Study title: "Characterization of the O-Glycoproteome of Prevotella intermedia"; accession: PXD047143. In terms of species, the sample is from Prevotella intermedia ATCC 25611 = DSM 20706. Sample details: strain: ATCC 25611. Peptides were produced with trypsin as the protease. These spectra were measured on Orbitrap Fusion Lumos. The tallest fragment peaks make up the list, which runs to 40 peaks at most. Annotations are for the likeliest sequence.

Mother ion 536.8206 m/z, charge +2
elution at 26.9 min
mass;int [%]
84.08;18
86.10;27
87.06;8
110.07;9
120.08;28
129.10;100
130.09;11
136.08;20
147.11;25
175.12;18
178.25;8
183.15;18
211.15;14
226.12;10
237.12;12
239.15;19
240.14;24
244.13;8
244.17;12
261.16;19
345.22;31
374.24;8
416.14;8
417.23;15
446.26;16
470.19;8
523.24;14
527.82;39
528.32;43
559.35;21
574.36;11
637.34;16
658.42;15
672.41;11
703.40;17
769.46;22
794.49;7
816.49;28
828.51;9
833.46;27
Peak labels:
ion	m/z
imm. K-NH3	84.08
imm. L/I	86.10
imm. N	87.06
y1-H2O	129.10
y1-NH3	130.09
y1	147.11
b2-H2O	239.15
b2-NH3	240.14
y2-NH3	244.13
y4++	244.17
y2	261.16
y3	374.24
parent-H2O++	527.82
parent-H2O++ isotope	528.32
y5	574.36
y6	703.40
b7-H2O	794.49
y7	816.49
Peptide call: QKIESLLNK
Estimated probability: 0.99
Elemental formula: C47H85N13O15
Calculated monoisotopic mass: 1071.6288 Da
Bond coverage: 7 of 8
Neutral mass: 1071.627 Da